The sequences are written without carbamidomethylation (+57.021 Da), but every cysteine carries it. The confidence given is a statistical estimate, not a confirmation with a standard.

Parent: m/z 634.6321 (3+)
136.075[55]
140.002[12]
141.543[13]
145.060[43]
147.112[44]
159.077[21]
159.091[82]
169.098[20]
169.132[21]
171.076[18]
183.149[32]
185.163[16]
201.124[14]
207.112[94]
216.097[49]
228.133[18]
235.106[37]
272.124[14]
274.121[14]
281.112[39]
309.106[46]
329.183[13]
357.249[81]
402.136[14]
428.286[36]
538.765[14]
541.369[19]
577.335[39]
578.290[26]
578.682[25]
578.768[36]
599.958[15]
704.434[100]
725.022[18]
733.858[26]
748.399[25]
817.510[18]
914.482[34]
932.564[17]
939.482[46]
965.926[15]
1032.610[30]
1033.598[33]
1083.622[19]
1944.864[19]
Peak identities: y1 (147.11); y5 (577.34); y8 (939.48); y12(2+) (733.86); b2 (145.06)
Hits:
- SGSGFFDQHFSQPFSVK (probable)
PTMs: none | Molecular formula: C88H120N22O26 | Monoisotopic mass: 1900.8744 Da | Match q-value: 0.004 | Precursor neutral mass: 1900.874 Da

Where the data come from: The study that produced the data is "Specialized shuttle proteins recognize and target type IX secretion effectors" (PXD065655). Species of origin: Flavobacterium johnsoniae. Sample conditions: strain: CJ1827 (streptomycin-resistant derivative of ATCC 17061); material: cell lysate; medium: Casitone Yeast Extract (CYE); extract: anti-GFP co-immunoprecipitation after DSSO cross-linking. Protein cleavage by trypsin. Mass spectrometer: Q Exactive Plus. Peaks come from MaxQuant's processed lists, in which most multiply charged fragments are given as 1+.